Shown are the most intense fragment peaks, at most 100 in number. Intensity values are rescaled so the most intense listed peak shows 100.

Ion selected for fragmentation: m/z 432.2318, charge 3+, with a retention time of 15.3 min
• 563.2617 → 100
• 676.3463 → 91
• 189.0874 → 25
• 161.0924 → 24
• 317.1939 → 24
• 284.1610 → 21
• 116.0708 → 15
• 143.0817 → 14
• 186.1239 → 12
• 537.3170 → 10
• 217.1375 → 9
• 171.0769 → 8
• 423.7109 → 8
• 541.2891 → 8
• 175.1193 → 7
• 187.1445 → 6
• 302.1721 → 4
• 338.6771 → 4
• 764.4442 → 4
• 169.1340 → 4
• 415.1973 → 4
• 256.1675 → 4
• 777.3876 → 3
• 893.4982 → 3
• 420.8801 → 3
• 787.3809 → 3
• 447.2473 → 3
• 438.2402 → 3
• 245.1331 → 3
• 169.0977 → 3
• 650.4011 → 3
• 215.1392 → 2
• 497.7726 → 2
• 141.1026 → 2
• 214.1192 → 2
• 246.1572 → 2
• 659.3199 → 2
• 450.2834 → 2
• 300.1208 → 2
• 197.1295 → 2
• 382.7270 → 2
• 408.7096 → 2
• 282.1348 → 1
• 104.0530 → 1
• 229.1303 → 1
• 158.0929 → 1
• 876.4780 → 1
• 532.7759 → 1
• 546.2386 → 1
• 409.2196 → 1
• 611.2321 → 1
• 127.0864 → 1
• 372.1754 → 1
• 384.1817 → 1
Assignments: 186.1239 a2 | 214.1192 b2 | 317.1939 y5-NH3++ | 382.7270 y6++ | 438.2402 y7-H2O++ | 447.2473 y7++ | 450.2834 y3 | 497.7726 y8++ | 532.7759 y9-NH3++ | 537.3170 y4 | 541.2891 y9++ | 650.4011 y5 | 764.4442 y6 | 893.4982 y7
Proposed sequence: NVSTENISFRK (confident)
Molecular formula: C55H91N17O19
Monoisotopic mass: 1293.6677 Da
Matched intensity: 17%
Bond coverage: 7 of 10
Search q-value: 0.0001
Protein match: Uracil phosphoribosyltransferase (upp, Q6LZE9)
Precursor neutral mass: 1293.674 Da

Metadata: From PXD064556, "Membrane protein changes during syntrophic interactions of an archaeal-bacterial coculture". Species listed for the study: Nitratidesulfovibrio vulgaris str. Hildenborough and Methanococcus maripaludis S2. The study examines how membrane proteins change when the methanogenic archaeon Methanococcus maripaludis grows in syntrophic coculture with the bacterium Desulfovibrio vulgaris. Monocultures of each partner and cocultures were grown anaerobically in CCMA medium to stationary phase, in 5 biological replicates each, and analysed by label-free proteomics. Experimental condition: treatment: monoculture; material: whole cells; medium: CCMA medium, anaerobic, 37 °C; time: stationary phase. Protease for the digest: trypsin. Fragmentation was carried out by HCD, with Orbitrap Exploris 480 as the instrument.